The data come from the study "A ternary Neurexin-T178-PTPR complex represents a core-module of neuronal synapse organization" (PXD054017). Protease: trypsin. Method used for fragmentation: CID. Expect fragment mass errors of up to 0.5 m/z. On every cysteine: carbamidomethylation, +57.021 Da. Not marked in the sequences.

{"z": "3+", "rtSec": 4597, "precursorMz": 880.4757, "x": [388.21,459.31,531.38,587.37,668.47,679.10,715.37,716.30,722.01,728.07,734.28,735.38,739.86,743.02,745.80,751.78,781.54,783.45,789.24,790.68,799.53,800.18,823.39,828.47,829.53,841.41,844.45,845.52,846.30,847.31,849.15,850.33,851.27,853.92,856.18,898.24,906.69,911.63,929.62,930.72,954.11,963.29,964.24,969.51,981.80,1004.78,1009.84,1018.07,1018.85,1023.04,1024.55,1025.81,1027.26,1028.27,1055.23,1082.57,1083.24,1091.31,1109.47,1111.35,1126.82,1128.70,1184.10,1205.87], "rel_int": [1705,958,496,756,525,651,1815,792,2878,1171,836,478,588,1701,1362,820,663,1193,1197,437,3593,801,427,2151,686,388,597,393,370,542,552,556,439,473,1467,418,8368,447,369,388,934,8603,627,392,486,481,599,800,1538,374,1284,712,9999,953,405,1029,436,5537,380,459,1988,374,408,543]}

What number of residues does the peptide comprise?
The peptide is 23 residues long.

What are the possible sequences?
[-17.0265]-QYLAQQLTLLQDLFSLLHTASPR
Assignment confidence: 0.99
Close rivals: none

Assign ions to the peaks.
531.38 (y5+); 668.47 (y6+); 781.54 (y7+); 1128.70 (y10+); 743.02 (y13++); 799.53 (y14++); 856.18 (y15++); 906.69 (y16++); 963.29 (y17++); 1027.26 (y18++); 1091.31 (y19++); 728.07 (y19+++); 1126.82 (y20++); 751.78 (y20+++); 789.24 (y21+++); 388.21 (b3+); 459.31 (b4+); 587.37 (b5+); 715.37 (b6+); 828.47 (b7+); 929.62 (b8+); 1055.23 (b18++); 954.11 (y17-H2O++); 1018.07 (y18-H2O++); 1024.55 (b9-H2O+); 716.30 (b6+ 13C); 829.53 (b7+ 13C)

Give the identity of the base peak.
The peak at m/z 1027.26 is the ion y18++, which here means the last 18 residues (QLTLLQDLFSLLHTASPR), charge 2+.